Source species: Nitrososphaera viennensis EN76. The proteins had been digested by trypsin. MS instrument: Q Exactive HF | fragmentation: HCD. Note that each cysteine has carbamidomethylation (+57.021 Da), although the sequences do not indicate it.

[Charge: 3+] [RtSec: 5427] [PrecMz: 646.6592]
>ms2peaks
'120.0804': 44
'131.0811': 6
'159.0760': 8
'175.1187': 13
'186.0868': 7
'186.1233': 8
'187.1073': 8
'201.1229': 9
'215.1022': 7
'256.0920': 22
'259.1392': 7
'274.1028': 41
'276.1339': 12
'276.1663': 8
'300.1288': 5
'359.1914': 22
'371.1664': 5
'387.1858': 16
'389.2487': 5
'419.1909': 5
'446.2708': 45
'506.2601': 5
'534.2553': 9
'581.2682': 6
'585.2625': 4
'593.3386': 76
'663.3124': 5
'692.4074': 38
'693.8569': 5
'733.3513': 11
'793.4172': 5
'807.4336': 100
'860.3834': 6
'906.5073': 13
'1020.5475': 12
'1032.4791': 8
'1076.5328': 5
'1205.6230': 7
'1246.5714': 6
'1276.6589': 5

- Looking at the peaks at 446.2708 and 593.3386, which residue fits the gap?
  The match is phenylalanine (F): gap 147.0678, residue mass 147.0684.

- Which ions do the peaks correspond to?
  y1 (175.1187), y2 (276.1663), y3 (389.2487), y4 (446.2708), y5 (593.3386), y6 (692.4074), y7 (807.4336), y8 (906.5073), y9 (1020.5475), y11 (1205.6230), y12 (1276.6589), b2 (159.0760), b3 (274.1028), b4 (387.1858), b5 (534.2553), b7 (733.3513), b10 (1032.4791), b12 (1246.5714), y2-NH3 (259.1392), y3-H2O++ (186.1233), y13-H2O++ (693.8569), b3-H2O (256.0920), a2 (131.0811), a4 (359.1914), a5 (506.2601), internal GQ (186.0868), internal VD-CO (187.1073), internal VD (215.1022), internal FQ (276.1339), internal GQN (300.1288), internal AGQN (371.1664), internal DVFG (419.1909), immonium F (120.0804)

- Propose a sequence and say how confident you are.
  ASDIFQAGQNVDVFGITR, 99%

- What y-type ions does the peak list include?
  y1, y2, y3, y4, y5, y6, y7, y8, y9, y11 and y12.

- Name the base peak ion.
  mz=807.4336; ion=y7; description=the last 7 residues (DVFGITR), charge 1+

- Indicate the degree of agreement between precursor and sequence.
  Theoretical m/z = 646.6620, thus error = -4.4 ppm.

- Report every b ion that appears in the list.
  b2, b3, b4, b5, b7, b10 and b12.